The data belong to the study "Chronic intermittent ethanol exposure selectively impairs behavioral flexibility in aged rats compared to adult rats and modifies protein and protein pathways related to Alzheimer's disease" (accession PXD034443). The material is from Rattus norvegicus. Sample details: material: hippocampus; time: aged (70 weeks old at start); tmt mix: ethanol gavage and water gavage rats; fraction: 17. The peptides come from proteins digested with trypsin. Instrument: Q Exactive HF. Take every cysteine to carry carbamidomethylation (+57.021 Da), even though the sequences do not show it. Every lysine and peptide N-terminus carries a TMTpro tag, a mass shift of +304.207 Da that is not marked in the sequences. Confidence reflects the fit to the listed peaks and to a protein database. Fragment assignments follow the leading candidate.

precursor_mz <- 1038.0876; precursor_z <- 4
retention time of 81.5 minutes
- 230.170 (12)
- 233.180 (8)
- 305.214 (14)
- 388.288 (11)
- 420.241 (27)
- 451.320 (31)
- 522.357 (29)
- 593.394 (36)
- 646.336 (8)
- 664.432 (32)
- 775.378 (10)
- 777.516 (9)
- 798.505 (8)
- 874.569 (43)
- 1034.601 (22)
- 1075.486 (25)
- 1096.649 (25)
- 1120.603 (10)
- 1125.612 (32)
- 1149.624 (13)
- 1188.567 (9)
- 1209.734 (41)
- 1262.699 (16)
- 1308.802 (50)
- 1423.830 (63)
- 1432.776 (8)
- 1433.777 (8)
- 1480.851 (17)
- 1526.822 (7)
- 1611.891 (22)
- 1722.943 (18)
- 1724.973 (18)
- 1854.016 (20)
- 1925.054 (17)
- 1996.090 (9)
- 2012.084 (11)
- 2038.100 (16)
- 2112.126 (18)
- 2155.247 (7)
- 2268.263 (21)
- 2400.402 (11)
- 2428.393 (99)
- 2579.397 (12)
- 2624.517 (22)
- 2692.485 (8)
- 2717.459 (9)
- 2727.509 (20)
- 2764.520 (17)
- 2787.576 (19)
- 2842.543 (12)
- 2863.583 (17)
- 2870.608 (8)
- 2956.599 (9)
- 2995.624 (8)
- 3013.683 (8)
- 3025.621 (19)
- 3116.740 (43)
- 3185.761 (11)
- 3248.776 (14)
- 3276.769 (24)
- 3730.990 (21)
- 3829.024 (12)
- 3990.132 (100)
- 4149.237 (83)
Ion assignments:
y1	451.320
y2	522.357
y3	593.394
y4	664.432
y5	777.516
y6	874.569
y7	1034.601
y8	1149.624
y9	1262.699
y11	1526.822
y13	1722.943
y14	2155.247
y20	2727.509
b4	1096.649
b5	1209.734
b6	1308.802
b18-NH3	2870.608
cleaved tag	305.214
Best match: KTEEIVNGMIEAAKPVYTLDCPLAAAK
Confidence in the match: very strong
Molecular formula: C161[13C]28H314N36[15N]8O53S2; Monoisotopic mass: 4148.3372 Da; Explained intensity: 30%; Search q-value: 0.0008; Protein: Alanine--tRNA ligase, cytoplasmic (Aars1, P50475); Taxon: Rattus norvegicus; Measured neutral mass: 4148.321 Da; Residues whose order the peaks leave open: K1-E4, G8-A13, P15-V16, Y17-T18